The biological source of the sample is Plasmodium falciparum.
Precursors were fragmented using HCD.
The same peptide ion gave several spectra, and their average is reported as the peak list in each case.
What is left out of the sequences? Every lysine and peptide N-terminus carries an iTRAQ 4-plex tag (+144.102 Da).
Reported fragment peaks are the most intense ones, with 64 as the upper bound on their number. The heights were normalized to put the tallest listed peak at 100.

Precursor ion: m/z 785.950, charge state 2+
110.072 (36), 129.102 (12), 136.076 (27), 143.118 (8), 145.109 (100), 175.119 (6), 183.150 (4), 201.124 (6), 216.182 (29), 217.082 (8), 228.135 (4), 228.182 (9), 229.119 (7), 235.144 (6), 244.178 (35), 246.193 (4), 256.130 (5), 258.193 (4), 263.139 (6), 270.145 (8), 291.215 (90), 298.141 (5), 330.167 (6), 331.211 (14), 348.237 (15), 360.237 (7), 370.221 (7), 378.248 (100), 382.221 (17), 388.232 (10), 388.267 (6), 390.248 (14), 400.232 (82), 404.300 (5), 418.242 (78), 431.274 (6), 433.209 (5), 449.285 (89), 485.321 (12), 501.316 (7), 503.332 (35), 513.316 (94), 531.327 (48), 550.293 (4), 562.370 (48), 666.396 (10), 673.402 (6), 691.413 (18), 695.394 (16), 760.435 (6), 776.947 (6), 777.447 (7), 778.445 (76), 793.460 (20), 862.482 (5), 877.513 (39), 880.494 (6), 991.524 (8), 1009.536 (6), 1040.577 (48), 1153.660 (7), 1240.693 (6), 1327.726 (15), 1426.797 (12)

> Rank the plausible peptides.
VSSIYVSEIASK (0.99)

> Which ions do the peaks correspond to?
| m/z | ion |
|---|---|
| 136.076 | imm Y |
| 145.109 | whole tag |
| 201.124 | SI internal |
| 216.182 | a1 |
| 217.082 | SE internal |
| 235.144 | YV-CO internal |
| 244.178 | b1 |
| 263.139 | YV internal |
| 291.215 | y1 |
| 330.167 | SEI internal |
| 331.211 | b2 |
| 360.237 | y2-H2O |
| 378.248 | y2 |
| 390.248 | a3 |
| 400.232 | b3-H2O |
| 418.242 | b3 |
| 431.274 | y3-H2O |
| 449.285 | y3 |
| 503.332 | a4 |
| 513.316 | b4-H2O |
| 531.327 | b4 |
| 562.370 | y4 |
| 673.402 | y5-H2O |
| 691.413 | y5 |
| 760.435 | y6-H2O |
| 776.947 | prec-H2O^2 |
| 777.447 | prec-H2O^2+i |
| 778.445 | y6 |
| 793.460 | b6 |
| 862.482 | b7-H2O |
| 877.513 | y7 |
| 880.494 | b7 |
| 991.524 | b8-H2O |
| 1009.536 | b8 |
| 1040.577 | y8 |
| 1153.660 | y9 |
| 1240.693 | y10 |
| 1327.726 | y11 |

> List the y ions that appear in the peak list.
y1, y2, y3, y4, y5, y6, y7, y8, y9, y10 and y11.

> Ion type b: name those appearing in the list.
b1, b2, b3, b4, b6, b7 and b8.

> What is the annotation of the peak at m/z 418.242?
The signal at m/z 418.242 corresponds to b3, namely the first 3 residues (VSS), charge 1+.